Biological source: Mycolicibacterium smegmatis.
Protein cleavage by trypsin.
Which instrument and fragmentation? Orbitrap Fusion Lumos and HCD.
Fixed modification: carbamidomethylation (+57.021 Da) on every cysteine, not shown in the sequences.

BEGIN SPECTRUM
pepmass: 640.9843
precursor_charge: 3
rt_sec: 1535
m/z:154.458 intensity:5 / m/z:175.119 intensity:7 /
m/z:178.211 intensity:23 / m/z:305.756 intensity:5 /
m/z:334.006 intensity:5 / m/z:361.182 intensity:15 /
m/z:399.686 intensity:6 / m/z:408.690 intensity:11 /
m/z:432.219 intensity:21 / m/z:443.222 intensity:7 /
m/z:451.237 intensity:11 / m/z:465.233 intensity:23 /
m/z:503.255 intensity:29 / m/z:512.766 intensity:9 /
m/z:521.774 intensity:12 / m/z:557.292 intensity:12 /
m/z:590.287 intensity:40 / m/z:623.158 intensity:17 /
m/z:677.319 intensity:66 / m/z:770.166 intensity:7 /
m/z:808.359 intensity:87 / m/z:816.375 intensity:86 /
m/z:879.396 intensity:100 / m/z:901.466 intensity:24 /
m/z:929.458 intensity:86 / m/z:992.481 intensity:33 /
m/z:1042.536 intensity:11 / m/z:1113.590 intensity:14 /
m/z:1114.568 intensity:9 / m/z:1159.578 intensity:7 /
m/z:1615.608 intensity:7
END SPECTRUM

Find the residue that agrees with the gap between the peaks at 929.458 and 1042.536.
Peak-to-peak difference 113.078; matches leucine or isoleucine (L/I), residue mass 113.084.

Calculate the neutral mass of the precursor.
(m/z − 1.00728) × 3 = 1919.931 Da.

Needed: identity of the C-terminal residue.
Arginine, written R.

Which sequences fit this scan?
MRAQGSGQIIAMSSAAGER
Confidence: 0.99

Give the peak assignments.
175.119: y1
361.182: y3
432.219: y4
503.255: y5
590.287: y6
677.319: y7
808.359: y8
879.396: y9
992.481: y10
816.375: b8
408.690: b8(2+)
929.458: b9
465.233: b9(2+)
1042.536: b10
521.774: b10(2+)
557.292: b11(2+)
399.686: b8-H2O(2+)
512.766: b10-H2O(2+)
901.466: a9

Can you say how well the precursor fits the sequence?
Expected m/z 640.9841; deviation +0.3 ppm.